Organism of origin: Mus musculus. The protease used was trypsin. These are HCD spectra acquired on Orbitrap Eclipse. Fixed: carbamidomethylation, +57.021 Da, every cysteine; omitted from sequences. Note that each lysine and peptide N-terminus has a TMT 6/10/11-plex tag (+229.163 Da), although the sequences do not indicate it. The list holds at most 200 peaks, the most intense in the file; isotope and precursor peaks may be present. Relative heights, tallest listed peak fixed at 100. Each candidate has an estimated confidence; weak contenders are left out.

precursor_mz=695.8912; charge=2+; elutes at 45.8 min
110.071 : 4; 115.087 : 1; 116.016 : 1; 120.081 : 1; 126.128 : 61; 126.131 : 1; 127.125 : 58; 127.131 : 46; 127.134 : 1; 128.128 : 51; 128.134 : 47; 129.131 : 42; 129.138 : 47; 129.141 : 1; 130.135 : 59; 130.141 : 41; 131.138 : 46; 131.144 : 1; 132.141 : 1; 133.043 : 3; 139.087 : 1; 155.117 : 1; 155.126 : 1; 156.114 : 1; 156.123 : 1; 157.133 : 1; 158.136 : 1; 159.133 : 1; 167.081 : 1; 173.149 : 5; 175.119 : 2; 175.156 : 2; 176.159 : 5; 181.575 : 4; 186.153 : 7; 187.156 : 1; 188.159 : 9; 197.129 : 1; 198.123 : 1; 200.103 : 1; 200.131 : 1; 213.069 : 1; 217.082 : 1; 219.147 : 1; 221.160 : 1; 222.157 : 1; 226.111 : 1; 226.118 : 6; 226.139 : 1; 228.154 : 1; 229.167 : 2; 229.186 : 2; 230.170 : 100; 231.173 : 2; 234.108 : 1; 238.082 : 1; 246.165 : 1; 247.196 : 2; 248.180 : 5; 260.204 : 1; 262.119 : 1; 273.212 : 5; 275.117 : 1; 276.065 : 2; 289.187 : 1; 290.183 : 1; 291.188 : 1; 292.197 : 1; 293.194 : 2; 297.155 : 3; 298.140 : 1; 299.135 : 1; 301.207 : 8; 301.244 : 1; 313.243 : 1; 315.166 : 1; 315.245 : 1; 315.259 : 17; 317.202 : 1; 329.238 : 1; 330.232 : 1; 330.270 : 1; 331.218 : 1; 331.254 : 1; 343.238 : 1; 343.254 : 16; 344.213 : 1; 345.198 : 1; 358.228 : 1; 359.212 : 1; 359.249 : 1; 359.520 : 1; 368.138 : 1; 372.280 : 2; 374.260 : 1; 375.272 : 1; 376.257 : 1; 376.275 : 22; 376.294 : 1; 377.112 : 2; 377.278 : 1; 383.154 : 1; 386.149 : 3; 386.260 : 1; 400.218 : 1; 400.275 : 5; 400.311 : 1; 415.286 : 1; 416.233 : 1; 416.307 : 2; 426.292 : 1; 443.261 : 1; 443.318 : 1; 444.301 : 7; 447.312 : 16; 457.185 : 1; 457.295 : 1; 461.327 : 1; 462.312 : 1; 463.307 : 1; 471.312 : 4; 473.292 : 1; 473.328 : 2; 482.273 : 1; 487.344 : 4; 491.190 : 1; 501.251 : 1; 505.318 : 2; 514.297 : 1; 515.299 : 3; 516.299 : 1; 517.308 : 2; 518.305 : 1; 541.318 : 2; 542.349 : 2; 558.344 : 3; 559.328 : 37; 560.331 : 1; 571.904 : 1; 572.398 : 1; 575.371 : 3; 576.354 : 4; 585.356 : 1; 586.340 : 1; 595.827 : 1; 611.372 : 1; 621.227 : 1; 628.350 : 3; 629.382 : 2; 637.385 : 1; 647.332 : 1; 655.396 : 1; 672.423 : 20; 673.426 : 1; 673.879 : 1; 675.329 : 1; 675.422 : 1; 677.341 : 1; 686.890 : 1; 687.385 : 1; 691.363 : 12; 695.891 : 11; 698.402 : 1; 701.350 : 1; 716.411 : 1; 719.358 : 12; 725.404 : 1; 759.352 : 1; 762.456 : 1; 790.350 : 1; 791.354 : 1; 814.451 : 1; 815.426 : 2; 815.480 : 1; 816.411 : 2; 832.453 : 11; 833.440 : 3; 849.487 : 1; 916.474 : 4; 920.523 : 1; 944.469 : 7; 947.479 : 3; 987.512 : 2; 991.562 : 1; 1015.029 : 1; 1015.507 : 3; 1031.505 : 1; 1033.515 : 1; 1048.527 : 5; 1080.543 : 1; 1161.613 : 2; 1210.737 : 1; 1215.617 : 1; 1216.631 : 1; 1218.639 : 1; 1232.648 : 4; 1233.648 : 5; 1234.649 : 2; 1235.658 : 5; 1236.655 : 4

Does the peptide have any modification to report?
No reportable modification.

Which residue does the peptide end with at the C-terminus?
Lysine (K)

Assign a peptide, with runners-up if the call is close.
{"LTDCPQAK": "99%"}

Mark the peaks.
126.13 tag reporter; 126.13 tag reporter; 127.13 tag reporter; 127.13 tag reporter; 127.13 tag reporter; 128.13 tag reporter; 128.13 tag reporter; 129.13 tag reporter; 129.14 tag reporter; 129.14 tag reporter; 130.14 tag reporter; 130.14 tag reporter; 131.14 tag reporter; 131.14 tag reporter; 132.14 tag reporter M+1; 133.04 imm. C(cam); 198.12 PQ-CO internal; 200.10 QA internal; 217.08 TD internal; 226.12 PQ internal; 230.17 tag ion; 231.17 tag ion M+1; 276.07 DC internal; 297.16 PQA internal; 315.26 a1; 343.25 b1; 359.25 y1-NH3; 376.28 y1; 377.11 TDC internal; 377.28 y1 M+1; 386.15 CPQ internal; 416.31 a2; 426.29 b2-H2O; 444.30 b2; 447.31 y2; 457.19 CPQA internal; 541.32 b3-H2O; 558.34 y3-NH3; 559.33 b3; 560.33 b3 M+1; 575.37 y3; 655.40 y4-NH3; 672.42 y4; 673.43 y4 M+1; 686.89 precursor-H2O(2+); 687.39 precursor-H2O(2+) M+1; 691.36 a4; 695.89 precursor(2+); 701.35 b4-H2O; 719.36 b4; 815.43 y5-NH3; 816.41 b5; 832.45 y5; 916.47 a6; 944.47 b6; 947.48 y6; 987.51 a7; 1015.51 b7; 1031.51 y7-NH3; 1048.53 y7
Probable second peptide in the scan: AVAASSVAEK [z=2] - 400.28 b2; 471.31 b3; 505.32 y2; 542.35 b4; 576.35 y3; 629.38 b5; 675.42 y4; 716.41 b6; 762.46 y5; 815.48 b7; 849.49 y6; 920.52 y7; 991.56 y8